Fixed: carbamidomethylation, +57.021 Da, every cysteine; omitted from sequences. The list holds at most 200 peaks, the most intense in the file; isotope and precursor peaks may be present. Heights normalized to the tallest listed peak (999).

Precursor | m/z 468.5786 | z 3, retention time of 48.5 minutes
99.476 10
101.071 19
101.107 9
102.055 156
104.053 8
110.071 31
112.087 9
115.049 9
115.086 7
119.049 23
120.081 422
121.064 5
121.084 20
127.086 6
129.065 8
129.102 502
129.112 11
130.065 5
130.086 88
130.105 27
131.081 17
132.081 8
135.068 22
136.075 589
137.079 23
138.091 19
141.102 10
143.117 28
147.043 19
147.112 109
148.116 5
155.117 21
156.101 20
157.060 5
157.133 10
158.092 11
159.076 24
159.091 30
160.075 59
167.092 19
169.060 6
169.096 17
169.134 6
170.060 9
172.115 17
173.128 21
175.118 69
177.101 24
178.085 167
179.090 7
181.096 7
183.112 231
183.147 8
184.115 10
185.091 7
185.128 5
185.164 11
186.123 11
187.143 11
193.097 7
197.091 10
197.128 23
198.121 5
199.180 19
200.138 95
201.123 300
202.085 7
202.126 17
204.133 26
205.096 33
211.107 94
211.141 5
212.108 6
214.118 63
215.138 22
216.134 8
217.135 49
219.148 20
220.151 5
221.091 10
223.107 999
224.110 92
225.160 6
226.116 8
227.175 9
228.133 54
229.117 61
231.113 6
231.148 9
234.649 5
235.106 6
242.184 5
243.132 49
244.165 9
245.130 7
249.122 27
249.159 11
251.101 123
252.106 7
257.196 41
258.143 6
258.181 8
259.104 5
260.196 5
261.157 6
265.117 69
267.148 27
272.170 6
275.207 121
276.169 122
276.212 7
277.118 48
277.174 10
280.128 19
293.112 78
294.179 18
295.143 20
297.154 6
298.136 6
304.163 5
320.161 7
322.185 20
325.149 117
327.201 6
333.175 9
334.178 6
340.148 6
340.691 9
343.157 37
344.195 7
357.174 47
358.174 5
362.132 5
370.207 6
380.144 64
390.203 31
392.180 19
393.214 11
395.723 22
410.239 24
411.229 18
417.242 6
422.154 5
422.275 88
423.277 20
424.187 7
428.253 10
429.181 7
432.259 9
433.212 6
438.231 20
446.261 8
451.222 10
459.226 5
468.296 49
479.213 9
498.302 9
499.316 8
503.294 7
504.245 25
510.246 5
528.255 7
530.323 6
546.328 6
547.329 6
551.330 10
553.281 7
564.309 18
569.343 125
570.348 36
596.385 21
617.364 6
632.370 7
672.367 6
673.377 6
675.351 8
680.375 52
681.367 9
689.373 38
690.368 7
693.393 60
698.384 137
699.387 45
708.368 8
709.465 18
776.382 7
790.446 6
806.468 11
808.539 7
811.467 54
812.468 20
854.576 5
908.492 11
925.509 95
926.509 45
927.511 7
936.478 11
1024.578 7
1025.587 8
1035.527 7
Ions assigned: K immonium (101.11), E immonium (102.06), F immonium (120.08), F immonium isotope (121.08), y1-H2O (129.10), y1-NH3 (130.09), Y immonium (136.08), Y immonium isotope (137.08), y1 (147.11), y1 isotope (148.12), internal VN-CO (186.12), internal NI-CO (200.14), internal EV-CO (201.12), internal EV-CO isotope (202.13), internal EV-H2O (211.11), internal EV-H2O isotope (212.11), internal VN (214.12), internal IE-CO (215.14), a2 (223.11), a2 isotope (224.11), internal NI (228.13), internal EV (229.12), internal IE (243.13), internal EF-CO (249.12), b2 (251.10), b2 isotope (252.11), y2-H2O (257.20), y2-NH3 (258.18), internal YE-CO (265.12), internal FF-CO (267.15), y2 (275.21), internal FK (276.17), y2 isotope (276.21), internal EF (277.12), internal FK isotope (277.17), internal YE (293.11), internal FF (295.14), internal EVN-H2O (325.15), internal VNI (327.20), y5-H2O 2+ (340.69), internal EVN (343.16), internal NIE (357.17), internal NIE isotope (358.17), b3-H2O (362.13), b3 (380.14), internal IEF (390.20), internal YEV (392.18), y3 (422.28), y3 isotope (423.28), internal EFF (424.19), b4 (479.21), internal NIEF (504.25), y4-H2O (551.33), y4 (569.34), y4 isotope (570.35), y5-H2O (680.38), y5 (698.38), y5 isotope (699.39), y6 (811.47), y6 isotope (812.47), y7 (925.51), y7 isotope (926.51), y7 2nd isotope (927.51), y8 (1024.58), y8 isotope (1025.59)
Top hit: SYEVNIEFFKK (prob. 0.99)
Modifications: none | Elemental formula: C67H98N14O19 | Error: +0.5 ppm | Explained intensity: 72% | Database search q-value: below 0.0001 | Precursor neutral mass: 1402.714 Da | Order taken from the database: S1-Y2

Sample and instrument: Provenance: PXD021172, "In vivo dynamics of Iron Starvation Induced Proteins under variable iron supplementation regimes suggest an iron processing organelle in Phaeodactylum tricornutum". In terms of species, the sample is from Phaeodactylum tricornutum. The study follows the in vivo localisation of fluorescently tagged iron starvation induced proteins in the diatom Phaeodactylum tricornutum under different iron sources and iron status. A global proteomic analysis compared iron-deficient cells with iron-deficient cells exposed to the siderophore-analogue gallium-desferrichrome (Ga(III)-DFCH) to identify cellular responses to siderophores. The proteins were cleaved with trypsin. Spectrometer: Q Exactive Plus.